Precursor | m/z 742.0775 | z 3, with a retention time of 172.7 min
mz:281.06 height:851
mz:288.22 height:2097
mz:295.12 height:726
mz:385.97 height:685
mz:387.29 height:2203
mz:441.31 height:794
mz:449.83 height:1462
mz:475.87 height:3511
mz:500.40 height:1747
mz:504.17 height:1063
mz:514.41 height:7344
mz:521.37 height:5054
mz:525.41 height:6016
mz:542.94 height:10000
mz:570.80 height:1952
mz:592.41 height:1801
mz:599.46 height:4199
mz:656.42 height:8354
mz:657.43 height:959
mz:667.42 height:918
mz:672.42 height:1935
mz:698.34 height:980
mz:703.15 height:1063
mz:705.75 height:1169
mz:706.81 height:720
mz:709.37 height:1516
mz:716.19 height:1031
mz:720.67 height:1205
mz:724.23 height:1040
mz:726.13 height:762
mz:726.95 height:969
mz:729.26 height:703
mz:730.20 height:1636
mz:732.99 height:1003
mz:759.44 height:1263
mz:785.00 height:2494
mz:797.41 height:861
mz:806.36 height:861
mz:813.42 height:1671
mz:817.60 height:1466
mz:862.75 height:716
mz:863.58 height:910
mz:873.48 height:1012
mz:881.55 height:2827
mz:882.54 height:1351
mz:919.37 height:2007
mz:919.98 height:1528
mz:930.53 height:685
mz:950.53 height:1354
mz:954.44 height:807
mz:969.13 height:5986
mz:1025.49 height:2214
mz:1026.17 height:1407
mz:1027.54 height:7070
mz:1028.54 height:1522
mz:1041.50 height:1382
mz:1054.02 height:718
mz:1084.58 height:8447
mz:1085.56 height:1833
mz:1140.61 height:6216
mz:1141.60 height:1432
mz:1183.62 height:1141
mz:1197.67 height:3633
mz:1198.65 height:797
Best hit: (tmt)-IAELPQC(cam)VGPGNC(cam)VLVLR
Confidence: high
PTMs: a TMT 6/10/11-plex tag on the N-terminus, carbamidomethylation on C7 and carbamidomethylation on C13 | Formula: C94[13C]4H167N26[15N]O27S2 | Theoretical neutral mass: 2223.2071 Da | Bond coverage: 13 of 17 | Protein: Scm-like with four MBT domains protein 1 (SFMBT1, Q9UHJ3) | Location: 522-539 | Order taken from the database: I1-L4, P5-Q6
Peaks accounted for: y2+ = 288.22, y3+ = 387.29, y4+ = 500.40, y5+ = 599.46, y6+ = 759.44, y7+ = 873.48, y8+ = 930.53, y9+ = 1027.54, y9++ = 514.41, y10+ = 1084.58, y10++ = 542.94, y11+ = 1183.62, y11++ = 592.41, y12++ = 672.42, y14++ = 785.00, b4+ = 656.42, b6+ = 881.55, b6++ = 441.31, b7+ = 1041.50, b7++ = 521.37, b8+ = 1140.61, b9+ = 1197.67, b13++ = 813.42, b14++ = 862.75, b15++ = 919.37, b16++ = 969.13, b17++ = 1025.49, b3-H2O+ = 525.41, b6-H2O+ = 863.58, b11-H2O++ = 667.42, b4+ iso1 = 657.43, b6+ iso1 = 882.54, y9+ iso1 = 1028.54, y10+ iso1 = 1085.56, b8+ iso1 = 1141.60, b9+ iso1 = 1198.65

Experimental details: Sampled organism(s): Homo sapiens. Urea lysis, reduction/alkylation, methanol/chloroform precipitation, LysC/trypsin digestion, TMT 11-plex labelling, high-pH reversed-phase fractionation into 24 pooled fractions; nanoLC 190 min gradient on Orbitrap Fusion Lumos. Sample conditions: run type: fraction series; strain: Jurkat; material: cells; health: T-cell acute lymphoblastic leukemia cell line; time: 4 hours; tmt channels: vehicle (DMSO) x3, ALV1 1 µM, ALV2 1 µM; fraction: 6. Protein cleavage by trypsin. The measurements used Orbitrap Fusion Lumos as the mass spectrometer and CID for fragmentation. Expect fragment mass errors of up to 0.5 m/z.